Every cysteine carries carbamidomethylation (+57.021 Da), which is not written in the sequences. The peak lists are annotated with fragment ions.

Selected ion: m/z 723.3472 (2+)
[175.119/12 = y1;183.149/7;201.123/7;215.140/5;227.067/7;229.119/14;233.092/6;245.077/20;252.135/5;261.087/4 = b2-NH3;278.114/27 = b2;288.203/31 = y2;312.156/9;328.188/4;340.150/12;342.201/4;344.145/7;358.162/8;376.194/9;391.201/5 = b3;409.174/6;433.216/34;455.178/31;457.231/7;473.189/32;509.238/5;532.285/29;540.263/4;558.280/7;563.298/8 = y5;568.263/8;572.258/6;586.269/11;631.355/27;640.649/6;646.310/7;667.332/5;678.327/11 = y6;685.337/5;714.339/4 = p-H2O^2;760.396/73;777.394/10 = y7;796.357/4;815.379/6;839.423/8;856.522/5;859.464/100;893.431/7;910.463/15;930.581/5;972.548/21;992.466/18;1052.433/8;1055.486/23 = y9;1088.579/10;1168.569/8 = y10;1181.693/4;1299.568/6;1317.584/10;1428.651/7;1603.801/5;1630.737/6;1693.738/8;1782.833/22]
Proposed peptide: YNLYDVDMSGLR (confidence 0.90)
Elemental formula: C63H96N16O21S
Precursor mass error: +9.8 ppm
Explained intensity: 17%
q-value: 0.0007
Protein match: Heterokaryon incompatibility domain-containing protein (SMACR_08522, A0A8S8ZHQ2)
Protein positions: 314-325
Neutral mass: 1444.680 Da

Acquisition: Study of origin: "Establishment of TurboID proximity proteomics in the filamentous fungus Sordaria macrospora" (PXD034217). The sample was obtained from Sordaria macrospora. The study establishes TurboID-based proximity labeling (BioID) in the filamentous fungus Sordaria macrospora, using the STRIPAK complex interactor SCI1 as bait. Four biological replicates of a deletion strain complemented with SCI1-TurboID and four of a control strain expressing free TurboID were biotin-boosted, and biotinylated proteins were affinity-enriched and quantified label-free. Recorded for this sample: material: mycelium; medium: Sordaria Westergaard's medium with 50 nM biotin and 40 mg/L arginine; time: 4 days growth; treatment: biotin boost 10 µM, 30 min; extract: biotin affinity purification (Strep-Tactin). The sample was digested using trypsin. The mass spectrometer used for acquisition was Q Exactive HF. Fragments with a clear isotope pattern were recalculated as singly charged ions.